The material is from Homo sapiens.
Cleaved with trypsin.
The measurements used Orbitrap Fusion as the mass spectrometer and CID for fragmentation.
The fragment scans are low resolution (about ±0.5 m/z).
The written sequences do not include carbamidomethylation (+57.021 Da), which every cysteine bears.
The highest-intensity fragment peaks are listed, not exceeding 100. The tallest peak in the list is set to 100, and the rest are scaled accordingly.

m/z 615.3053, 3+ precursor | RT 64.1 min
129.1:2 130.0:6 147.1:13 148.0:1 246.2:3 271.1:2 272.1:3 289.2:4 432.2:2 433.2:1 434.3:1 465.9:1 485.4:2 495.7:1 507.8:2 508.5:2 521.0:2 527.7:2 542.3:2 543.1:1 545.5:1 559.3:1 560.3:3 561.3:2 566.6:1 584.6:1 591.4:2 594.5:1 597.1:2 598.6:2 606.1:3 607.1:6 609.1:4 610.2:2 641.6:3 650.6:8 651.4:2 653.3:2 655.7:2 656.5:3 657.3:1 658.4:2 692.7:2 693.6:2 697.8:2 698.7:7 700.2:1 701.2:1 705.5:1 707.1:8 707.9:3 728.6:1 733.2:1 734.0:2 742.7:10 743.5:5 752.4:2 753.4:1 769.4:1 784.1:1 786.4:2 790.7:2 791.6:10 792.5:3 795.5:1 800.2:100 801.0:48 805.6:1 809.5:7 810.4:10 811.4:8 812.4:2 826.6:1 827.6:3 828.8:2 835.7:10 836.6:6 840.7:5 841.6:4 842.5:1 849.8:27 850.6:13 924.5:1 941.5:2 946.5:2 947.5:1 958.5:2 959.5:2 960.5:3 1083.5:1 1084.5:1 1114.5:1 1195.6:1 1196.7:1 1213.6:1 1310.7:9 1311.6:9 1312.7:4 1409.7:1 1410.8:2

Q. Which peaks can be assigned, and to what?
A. 147.1: y1 +Q, 246.2: y2 +V, 432.2: y4 +AD, 289.2: b2 +CK, 607.1: b10^2, 650.6: b11^2 +S, 707.1: b12^2 +L, 742.7: b13^2 +A, 800.2: b14^2 +D, 849.8: b15^2 +V, 130.0: y1-NH3, 271.1: b2-H2O, 272.1: b2-NH3, 697.8: b12-H2O^2

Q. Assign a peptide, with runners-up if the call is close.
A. CKPVNTFVHESLADVQ, almost certain, 99%

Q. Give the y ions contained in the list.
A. y1, y2 and y4.

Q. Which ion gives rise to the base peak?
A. The ion b14^2 accounts for m/z 800.2: the first 14 residues (CKPVNTFVHESLAD), charge 2+.

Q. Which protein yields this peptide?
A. Ribonuclease pancreatic (RNASE1, P61823, Bos taurus), residues 66 to 81.